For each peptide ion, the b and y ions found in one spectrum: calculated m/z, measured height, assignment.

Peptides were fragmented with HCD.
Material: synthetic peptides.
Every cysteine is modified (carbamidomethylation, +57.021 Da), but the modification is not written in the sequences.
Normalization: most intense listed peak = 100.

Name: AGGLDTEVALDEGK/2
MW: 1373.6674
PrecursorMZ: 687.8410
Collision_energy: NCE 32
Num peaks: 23
129.066 13 b2
147.113 7 y1
186.087 49 b3
204.134 31 y2
299.171 14 b4
333.177 34 y3
414.198 19 b5
448.204 57 y4
515.246 6 b6
561.288 38 y5
632.325 82 y6
644.289 8 b7
731.393 68 y7
743.357 5 b8
814.394 3 b9
860.436 43 y8
927.478 1 b10
961.484 65 y9
1076.511 100 y10
1189.595 5 y11
1228.569 2 b13
1246.616 5 y12
1303.638 3 y13

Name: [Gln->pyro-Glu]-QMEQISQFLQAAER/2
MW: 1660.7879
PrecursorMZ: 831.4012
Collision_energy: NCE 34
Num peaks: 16
175.119 13 y1
243.080 17 b2
304.162 8 y2
372.122 29 b3
375.199 13 y3
446.236 21 y4
500.181 37 b4
574.294 19 y5
613.265 17 b5
687.378 22 y6
700.297 4 b6
834.447 29 y7
962.505 21 y8
975.424 9 b8
1049.537 100 y9
1162.621 24 y10

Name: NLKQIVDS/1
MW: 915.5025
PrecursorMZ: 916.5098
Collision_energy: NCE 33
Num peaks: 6
228.134 32 b2
356.229 26 b3
484.288 100 b4
597.372 51 b5
689.383 23 y6
696.440 22 b6

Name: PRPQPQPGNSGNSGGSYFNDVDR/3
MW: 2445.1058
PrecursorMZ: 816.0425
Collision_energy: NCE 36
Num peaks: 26
175.119 37 y1
195.111 5 y3^2
254.161 57 b2
288.666 5 b5^2
290.146 9 y2
352.696 9 b6^2
389.214 27 y3
401.222 5 b7^2
479.272 50 b4
504.241 11 y4
576.325 7 b5
618.284 36 y5
704.384 100 b6
765.353 50 y6
858.458 12 b8
871.872 5 y17^2
928.416 30 y7
972.501 14 b9
1015.448 19 y8
1072.469 27 y9
1116.554 7 b11
1129.491 48 y10
1216.523 23 y11
1230.597 6 b12
1330.566 12 y12
1474.619 7 y14

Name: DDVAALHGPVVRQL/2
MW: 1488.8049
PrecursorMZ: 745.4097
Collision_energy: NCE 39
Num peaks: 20
231.061 37 b2
260.160 5 y2
330.130 85 b3
401.167 57 b4
416.262 11 y3
453.269 26 y8^2
472.204 28 b5
515.330 8 y4
545.330 1 y10^2
580.849 2 y11^2
585.288 3 b6
614.398 3 y5
711.451 38 y6
722.347 2 b7
768.473 100 y7
779.368 2 b8
905.532 57 y8
1018.616 17 y9
1089.653 14 y10
1160.690 12 y11

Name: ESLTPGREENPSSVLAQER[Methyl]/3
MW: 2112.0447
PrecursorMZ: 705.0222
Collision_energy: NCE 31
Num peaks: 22
189.135 7 y1
217.082 6 b2
330.166 3 b3
431.214 5 b4
446.236 7 y3
500.775 7 y9^2
517.273 27 y4
630.357 28 y5
649.305 1 b12^2
729.425 11 y6
764.889 1 y13^2
793.400 4 y14^2
816.457 23 y7
841.926 100 y15^2
870.432 4 b8
892.450 28 y16^2
903.489 9 y8
948.992 8 y17^2
992.508 2 y18^2
999.474 3 b9
1000.542 7 y9
1113.517 11 b10

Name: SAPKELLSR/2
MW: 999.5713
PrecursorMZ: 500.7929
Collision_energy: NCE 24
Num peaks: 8
159.076 3 b2
375.235 1 y3
421.758 100 y7^2
457.277 3 y8^2
488.319 3 y4
617.362 9 y5
745.457 3 y6
842.509 9 y7

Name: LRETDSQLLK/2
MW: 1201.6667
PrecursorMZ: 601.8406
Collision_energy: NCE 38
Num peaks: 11
147.113 45 y1
260.197 24 y2
270.192 5 b2
351.674 11 b6^2
373.281 3 y3
500.283 3 b4
615.310 62 b5
702.342 29 b6
830.400 100 b7
943.484 41 b8
1056.568 8 b9

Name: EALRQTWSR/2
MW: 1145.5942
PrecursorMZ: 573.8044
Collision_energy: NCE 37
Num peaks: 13
175.119 100 y1
201.087 26 b2
262.151 20 y2
417.222 5 y6^2
448.230 16 y3
470.272 15 b4
473.764 6 y7^2
509.283 36 y8^2
549.278 30 y4
677.337 50 y5
699.378 18 b6
885.458 17 b7
972.490 18 b8

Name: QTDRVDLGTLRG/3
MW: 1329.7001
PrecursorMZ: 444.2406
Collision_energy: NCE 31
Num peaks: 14
223.640 2 y4^2
230.114 1 b2
232.140 3 y2
345.224 19 y3
446.272 28 y4
493.791 14 y9^2
503.294 100 y5
551.304 26 y10^2
600.310 2 b5
601.828 36 y11^2
616.378 37 y6
715.337 5 b6
731.405 11 y7
830.473 3 y8

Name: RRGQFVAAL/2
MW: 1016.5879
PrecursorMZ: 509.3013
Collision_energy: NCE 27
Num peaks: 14
132.102 23 y1
203.139 35 y2
249.648 5 b4^2
274.176 8 y3
313.210 7 b2
323.183 13 b5^2
370.231 1 b3
372.717 37 b6^2
408.235 71 b7^2
443.754 100 b8^2
498.290 2 b4
744.426 5 b6
815.464 6 b7
886.501 2 b8

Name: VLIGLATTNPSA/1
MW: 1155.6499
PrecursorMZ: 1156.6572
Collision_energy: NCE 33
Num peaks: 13
177.087 4 y2
213.160 25 b2
274.140 100 y3
326.244 8 b3
383.265 76 b4
388.183 31 y4
489.230 4 y5
496.349 36 b5
567.386 52 b6
590.278 5 y6
661.315 6 y7
668.434 16 b7
883.525 9 b9

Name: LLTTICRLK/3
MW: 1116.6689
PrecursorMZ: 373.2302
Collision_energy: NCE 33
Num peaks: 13
147.113 20 y1
227.175 11 b2
260.197 4 y2
288.668 2 y4^2
345.210 19 y5^2
395.734 23 y6^2
416.298 11 y3
446.258 20 y7^2
502.800 3 y8^2
576.329 100 y4
689.413 76 y5
790.460 45 y6
891.508 14 y7

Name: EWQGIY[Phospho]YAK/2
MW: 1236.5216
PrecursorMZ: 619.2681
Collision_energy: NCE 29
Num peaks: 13
147.113 8 y1
218.150 8 y2
316.129 8 b2
369.167 2 y5^2
381.213 12 y3
444.188 3 b3
461.707 7 y7^2
501.209 1 b4
554.747 2 y8^2
624.243 45 y4
737.327 11 y5
794.348 100 y6
922.407 2 y7